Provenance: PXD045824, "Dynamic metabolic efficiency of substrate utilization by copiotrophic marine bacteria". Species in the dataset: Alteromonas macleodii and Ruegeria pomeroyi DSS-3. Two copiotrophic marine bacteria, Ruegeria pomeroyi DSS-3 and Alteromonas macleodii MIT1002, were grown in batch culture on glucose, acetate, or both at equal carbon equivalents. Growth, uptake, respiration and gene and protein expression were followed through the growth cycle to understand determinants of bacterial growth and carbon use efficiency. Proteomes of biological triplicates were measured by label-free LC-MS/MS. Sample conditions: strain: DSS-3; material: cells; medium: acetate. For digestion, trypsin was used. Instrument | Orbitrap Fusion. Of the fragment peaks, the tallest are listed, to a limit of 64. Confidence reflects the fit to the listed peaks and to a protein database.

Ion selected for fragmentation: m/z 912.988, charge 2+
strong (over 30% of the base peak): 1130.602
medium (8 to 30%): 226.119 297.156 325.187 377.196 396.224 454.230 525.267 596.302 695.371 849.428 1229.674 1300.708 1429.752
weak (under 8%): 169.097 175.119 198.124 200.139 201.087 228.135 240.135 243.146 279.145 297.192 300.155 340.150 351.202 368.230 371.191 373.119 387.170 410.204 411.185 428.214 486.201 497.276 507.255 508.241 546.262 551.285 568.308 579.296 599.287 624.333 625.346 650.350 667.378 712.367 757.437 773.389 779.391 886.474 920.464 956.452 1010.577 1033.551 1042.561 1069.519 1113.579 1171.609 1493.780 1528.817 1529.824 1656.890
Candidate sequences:
1) APQVEAVPLAPFLDAMR (99%)
Chemical formula: C83H133N21O23S
Calculated mass: 1823.9604 Da
Intensity explained: 83%
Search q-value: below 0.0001
Observed mass: 1823.961 Da
Order taken from the database: A1-P2, P11-D14, A15-M16
Ions assigned:
y1: 175.119
y3: 377.196
y7: 849.428
y8: 920.464
y9: 1033.551
y10: 1130.602
y11: 1229.674
y12: 1300.708
y13: 1429.752
y14: 1528.817
y15: 1656.890
b2: 169.097
b3: 297.156
b4: 396.224
b5: 525.267
b6: 596.302
b7: 695.371
y10-NH3: 1113.579
b3-H2O: 279.145
b5-H2O: 507.255
b5-NH3: 508.241
a4: 368.230
a5: 497.276
a6: 568.308
a7: 667.378
int PQ-CO: 198.124
int QV-CO: 200.139
int EA: 201.087
int PQ: 226.119
int QV: 228.135
int VEA: 300.155
int PQV: 325.187
int QVEA: 428.214
int PQVE: 454.230
int PQVEAV: 624.333
y14 13C: 1529.824
Likely co-fragmented peptide: VLEEPC(cam)DILIPAAM(ox)EGVINLANADR/3 at m/z 913.79, with y5 546.262, y7 773.389, y8 886.474, y10 1042.561, b9 1069.519, y11 1171.609